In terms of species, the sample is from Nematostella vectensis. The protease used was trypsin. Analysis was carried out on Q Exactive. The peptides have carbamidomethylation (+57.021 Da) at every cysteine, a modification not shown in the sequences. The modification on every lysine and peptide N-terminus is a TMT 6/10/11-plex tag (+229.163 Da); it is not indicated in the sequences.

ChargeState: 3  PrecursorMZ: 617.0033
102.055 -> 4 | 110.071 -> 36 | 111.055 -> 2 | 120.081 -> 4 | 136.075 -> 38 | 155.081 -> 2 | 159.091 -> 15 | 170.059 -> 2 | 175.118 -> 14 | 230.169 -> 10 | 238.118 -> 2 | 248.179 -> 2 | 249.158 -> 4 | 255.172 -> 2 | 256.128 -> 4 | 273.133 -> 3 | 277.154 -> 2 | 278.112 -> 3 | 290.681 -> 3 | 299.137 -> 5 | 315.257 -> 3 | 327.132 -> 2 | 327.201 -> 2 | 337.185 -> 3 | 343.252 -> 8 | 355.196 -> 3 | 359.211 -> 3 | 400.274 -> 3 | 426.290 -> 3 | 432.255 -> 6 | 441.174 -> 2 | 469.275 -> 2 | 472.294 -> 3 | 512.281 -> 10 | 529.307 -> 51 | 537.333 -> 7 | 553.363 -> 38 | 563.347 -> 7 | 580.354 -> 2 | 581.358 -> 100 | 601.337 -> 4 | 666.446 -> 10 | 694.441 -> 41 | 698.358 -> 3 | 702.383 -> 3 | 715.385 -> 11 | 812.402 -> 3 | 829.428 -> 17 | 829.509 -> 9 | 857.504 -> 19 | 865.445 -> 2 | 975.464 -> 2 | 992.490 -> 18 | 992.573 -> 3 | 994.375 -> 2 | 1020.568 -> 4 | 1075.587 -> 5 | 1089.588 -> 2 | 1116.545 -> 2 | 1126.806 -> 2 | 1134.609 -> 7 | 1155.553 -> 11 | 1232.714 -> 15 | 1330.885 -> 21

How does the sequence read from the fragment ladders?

The precursor is at m/z 617.0033, its charge is 3+, and its neutral mass is 1847.988 Da.

y ions, from the C-terminus, starting at water plus a proton (19.018):
y1 175.118: +156.100 = R
y ion 432.255: +257.137 = a mass that would fit R + T
y ion 529.307: +97.052 = P
y ion 715.385: +186.078 = W
y ion 829.428: +114.043 = N
y ion 992.490: +163.062 = Y
y ion 1155.553: +163.063 = Y
Step from the last y ion to MH+: 693.44 = a gap (residues unknown)

b ladder from the N-terminus, baseline proton = 1.007:
b1 343.252: +342.245 = L/I with the terminal +229.16
b3 581.358: +238.106 = a mass that would fit H + T
b4 694.441: +113.083 = L/I
b5 857.504: +163.063 = Y
b6 1020.568: +163.064 = Y
b7 1134.609: +114.041 = N

These singly charged ions give only part of the sequence: L[238.106 Da]LYYNWP[257.137 Da]R. Leu and Ile weigh the same, so both are written L.

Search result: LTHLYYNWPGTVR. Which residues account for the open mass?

TH accounts for the 238.106 gap (calc. 238.107).
GTV accounts for the 257.137 gap (calc. 257.138).
Total: 1847.989 Da calculated, 1847.988 Da from the precursor.

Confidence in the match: 99%
Matched peaks:
* 175.118 = y1
* 432.255 = y4
* 529.307 = y5
* 715.385 = y6
* 829.428 = y7
* 992.490 = y8
* 1155.553 = y9
* 343.252 = b1
* 581.358 = b3
* 694.441 = b4
* 857.504 = b5
* 1020.568 = b6
* 1134.609 = b7
* 512.281 = y5-NH3
* 698.358 = y6-NH3
* 812.402 = y7-NH3
* 975.464 = y8-NH3
* 426.290 = b2-H2O
* 563.347 = b3-H2O
* 315.257 = a1
* 553.363 = a3
* 666.446 = a4
* 829.509 = a5
* 992.573 = a6
* 155.081 = internal PG
* 238.118 = internal PGT-H2O
* 249.158 = internal LY-CO
* 256.128 = internal PGT
* 277.154 = internal LY
* 278.112 = internal YN
* 299.137 = internal YY-CO
* 327.132 = internal YY
* 355.196 = internal PGTV
* 441.174 = internal YYN
* 110.071 = imm H
* 136.075 = imm Y
* 159.091 = imm W
* 230.169 = tag ion